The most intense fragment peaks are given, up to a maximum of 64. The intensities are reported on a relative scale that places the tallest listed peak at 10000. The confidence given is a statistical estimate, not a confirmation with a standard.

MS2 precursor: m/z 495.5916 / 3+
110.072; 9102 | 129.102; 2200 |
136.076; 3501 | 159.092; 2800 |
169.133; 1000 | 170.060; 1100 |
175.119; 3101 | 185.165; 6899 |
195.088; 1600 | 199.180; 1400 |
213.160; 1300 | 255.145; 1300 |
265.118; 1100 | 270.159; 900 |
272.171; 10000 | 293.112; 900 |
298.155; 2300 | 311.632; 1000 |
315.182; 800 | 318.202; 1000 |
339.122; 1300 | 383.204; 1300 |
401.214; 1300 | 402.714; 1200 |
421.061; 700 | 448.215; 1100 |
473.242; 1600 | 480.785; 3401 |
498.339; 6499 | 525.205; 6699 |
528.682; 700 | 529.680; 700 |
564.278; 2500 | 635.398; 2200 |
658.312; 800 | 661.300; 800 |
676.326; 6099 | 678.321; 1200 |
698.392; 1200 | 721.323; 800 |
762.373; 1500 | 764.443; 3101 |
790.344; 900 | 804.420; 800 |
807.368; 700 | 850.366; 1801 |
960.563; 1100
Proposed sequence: HGGSADPVEHPLLR
Confidence: secure, 99%
Mods: none
Monoisotopic mass: 1483.7532 Da
Mass error: -0.1 ppm
Intensity explained: 39%
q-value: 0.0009
Taxon: Mus musculus
Order not shown by the fragments: H1-G2, G3-D6, P11-L13
Fragment assignments:
| m/z | ion |
|---|---|
| 110.072 | immonium H |
| 525.205 | b6+ |
| 498.339 | y4+ |
| 480.785 | y8++ |
| 175.119 | y1+ |
| 764.443 | y6+ |
| 635.398 | y5+ |
| 850.366 | b9+ |
| 195.088 | b2+ |
| 960.563 | y8+ |
| 311.632 | b7++ |
| 318.202 | y5++ |
| 721.323 | b8+ |

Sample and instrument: The sample was sourced from Mus musculus. The sample: material: brain. Digested with trypsin. What were the spectra measured on? Q Exactive.